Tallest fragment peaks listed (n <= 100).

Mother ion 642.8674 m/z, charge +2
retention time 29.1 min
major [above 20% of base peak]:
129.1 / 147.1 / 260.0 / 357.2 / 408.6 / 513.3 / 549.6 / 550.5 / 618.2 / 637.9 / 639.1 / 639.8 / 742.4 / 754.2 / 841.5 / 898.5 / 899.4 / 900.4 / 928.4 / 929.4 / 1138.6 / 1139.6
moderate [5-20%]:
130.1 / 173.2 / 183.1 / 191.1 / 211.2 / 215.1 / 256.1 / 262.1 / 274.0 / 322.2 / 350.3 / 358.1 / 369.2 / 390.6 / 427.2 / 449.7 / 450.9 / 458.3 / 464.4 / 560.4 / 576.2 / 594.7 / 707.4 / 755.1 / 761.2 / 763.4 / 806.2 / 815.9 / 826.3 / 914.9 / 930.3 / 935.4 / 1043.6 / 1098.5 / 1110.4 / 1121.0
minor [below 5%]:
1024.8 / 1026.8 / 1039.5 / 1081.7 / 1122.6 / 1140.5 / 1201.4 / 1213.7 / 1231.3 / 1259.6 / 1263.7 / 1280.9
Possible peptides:
  ADSIGSGRAIPIK: very strong
Elemental formula: C55H97N17O18
Calculated mass: 1283.7197 Da
Precursor error: +0.4 ppm
Matched intensity: 49%
Bonds covered: 8 of 12
From protein: Arf-GAP with GTPase, ANK repeat and PH domain-containing protein 1 (Agap1, Q8BXK8)
Location: 337-349
Taxon: Mus musculus
Ion assignments: 147.1 [y1 +K], 260.0 [y2 +I], 357.2 [y3 +P], 841.5 [y8], 898.5 [y9 +G], 449.7 [y9^2+], 1098.5 [y11 +SI], 549.6 [y11^2+], 1213.7 [y12 +D], 274.0 [b3 +ADS], 928.4 [b10], 1138.6 [b12 +PI], 129.1 [y1-H2O], 1081.7 [y11-NH3], 256.1 [b3-H2O], 369.2 [b4-H2O], 427.2 [b5-NH3], 513.3 [b11^2+ or b6-H2O], 358.1 [y3 M+1], 899.4 [y9 M+1], 929.4 [b10 M+1], 1139.6 [b12 M+1]

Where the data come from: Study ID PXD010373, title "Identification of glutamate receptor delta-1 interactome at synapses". The sample comes from Mus musculus. Sample details: strain: Swiss; material: brain synaptic membrane fraction; time: postnatal day 15; extract: immunoprecipitation, on-bead tryptic digest. The proteins had been digested by trypsin. Acquired on Orbitrap Fusion Lumos with HCD. Low-resolution MS/MS; allow 0.5 m/z on fragment masses.